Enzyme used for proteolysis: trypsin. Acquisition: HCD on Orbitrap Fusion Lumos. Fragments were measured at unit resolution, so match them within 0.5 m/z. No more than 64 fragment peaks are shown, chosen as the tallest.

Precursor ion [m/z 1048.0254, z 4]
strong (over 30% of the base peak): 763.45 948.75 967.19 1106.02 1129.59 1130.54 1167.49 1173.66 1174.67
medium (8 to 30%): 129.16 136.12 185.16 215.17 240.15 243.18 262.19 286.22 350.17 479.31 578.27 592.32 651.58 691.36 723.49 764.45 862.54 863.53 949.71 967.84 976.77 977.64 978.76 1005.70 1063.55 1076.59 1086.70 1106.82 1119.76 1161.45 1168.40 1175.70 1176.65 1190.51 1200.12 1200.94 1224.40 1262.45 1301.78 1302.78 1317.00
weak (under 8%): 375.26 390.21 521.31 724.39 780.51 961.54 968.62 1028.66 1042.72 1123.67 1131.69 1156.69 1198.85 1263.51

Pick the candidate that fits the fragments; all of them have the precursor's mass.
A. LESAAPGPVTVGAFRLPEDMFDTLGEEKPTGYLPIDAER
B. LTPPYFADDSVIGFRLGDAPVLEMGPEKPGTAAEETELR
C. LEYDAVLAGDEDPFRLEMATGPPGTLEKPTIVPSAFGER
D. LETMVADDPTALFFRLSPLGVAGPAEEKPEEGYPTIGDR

Select C (LEYDAVLAGDEDPFRLEMATGPPGTLEKPTIVPSAFGER). Per candidate, the matched b and y ions number 8 for A, 12 for B, 22 for C and 4 for D.

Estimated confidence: 99%
Peaks accounted for: 763.45 is y7, 862.54 is y8, 1076.59 is y10, 1173.66 is y11, 1301.78 is y12, 651.58 is y12++, 948.75 is y18++, 1063.55 is y21++, 967.19 is y27+++, 1086.70 is y30+++, 1106.02 is y31+++, 1129.59 is y32+++, 1200.12 is y34+++, 243.18 is b2, 521.31 is b4, 592.32 is b5, 691.36 is b6, 286.22 is y2-H2O, 1156.69 is y11-NH3, 215.17 is a2, 136.12 is imm Y, 764.45 is y7 iso1, 863.53 is y8 iso1, 1174.67 is y11 iso1, 1302.78 is y12 iso1